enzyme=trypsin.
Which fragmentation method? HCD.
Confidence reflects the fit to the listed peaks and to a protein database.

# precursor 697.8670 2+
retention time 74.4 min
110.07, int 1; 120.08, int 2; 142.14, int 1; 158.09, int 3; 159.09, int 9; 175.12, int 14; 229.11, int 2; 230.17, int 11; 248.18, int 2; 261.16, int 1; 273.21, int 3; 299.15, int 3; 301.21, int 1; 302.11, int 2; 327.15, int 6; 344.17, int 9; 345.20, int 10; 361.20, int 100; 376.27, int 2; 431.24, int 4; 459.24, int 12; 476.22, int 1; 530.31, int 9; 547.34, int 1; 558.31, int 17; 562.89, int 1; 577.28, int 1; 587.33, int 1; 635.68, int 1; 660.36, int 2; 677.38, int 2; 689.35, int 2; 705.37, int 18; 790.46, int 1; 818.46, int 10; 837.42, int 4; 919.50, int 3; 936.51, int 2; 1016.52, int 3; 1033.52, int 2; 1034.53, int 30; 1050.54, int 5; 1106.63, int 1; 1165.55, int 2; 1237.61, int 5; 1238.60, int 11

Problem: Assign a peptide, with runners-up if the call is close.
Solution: {"(+229.16)-DNVFLTDWR": 0.99}

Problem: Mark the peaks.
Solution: 120.08 immonium F, 158.09 y1-NH3, 159.09 immonium W, 175.12 y1, 230.17 whole tag, 261.16 internal-FL, 302.11 internal-DW, 344.17 y2-NH3, 345.20 b1, 361.20 y2, 431.24 a2, 459.24 b2, 476.22 y3, 530.31 a3, 558.31 b3, 677.38 a4, 689.35 parent-NH3(2+), 705.37 b4, 790.46 a5, 818.46 b5, 837.42 y6, 919.50 b6, 1016.52 b7-H2O, 1034.53 b7, 1050.54 y8

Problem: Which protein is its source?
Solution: Low-density lipoprotein receptor-related protein 2 (Lrp2, A2ARV4, Mus musculus), residues 923 to 931.

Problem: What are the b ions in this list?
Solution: b1, b2, b3, b4, b5, b6 and b7.

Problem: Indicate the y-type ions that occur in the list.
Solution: y1, y2, y3, y6 and y8.

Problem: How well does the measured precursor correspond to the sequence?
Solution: Calculated m/z 697.8669 implies an error of +0.1 ppm.